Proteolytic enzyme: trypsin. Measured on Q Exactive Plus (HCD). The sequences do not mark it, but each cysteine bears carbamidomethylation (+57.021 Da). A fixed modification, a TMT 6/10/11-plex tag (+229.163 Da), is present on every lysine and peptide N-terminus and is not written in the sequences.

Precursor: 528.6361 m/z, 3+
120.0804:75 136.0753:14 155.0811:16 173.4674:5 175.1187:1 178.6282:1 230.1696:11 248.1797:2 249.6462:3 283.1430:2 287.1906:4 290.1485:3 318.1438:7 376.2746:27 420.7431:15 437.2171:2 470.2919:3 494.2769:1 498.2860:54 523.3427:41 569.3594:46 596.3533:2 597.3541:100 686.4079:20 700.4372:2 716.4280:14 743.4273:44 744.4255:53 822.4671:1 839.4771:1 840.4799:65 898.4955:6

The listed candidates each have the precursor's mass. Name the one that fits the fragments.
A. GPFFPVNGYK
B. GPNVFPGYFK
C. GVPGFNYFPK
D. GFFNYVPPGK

Chosen: B (GPNVFPGYFK). How many b and y ions match? 3 for A, 12 for B, 2 for C and 2 for D.

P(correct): 99%
Peak assignments: [(120.0804, "F immonium"), (136.0753, "Y immonium"), (155.0811, "internal PG"), (230.1696, "whole tag"), (287.1906, "b1"), (318.1438, "internal PGY"), (376.2746, "y1"), (420.7431, "y5^2"), (470.2919, "a3"), (494.2769, "y6^2"), (498.2860, "b3"), (523.3427, "y2"), (569.3594, "a4"), (597.3541, "b4"), (686.4079, "y3"), (716.4280, "a5"), (743.4273, "y4"), (744.4255, "b5"), (840.4799, "y5"), (898.4955, "b7")]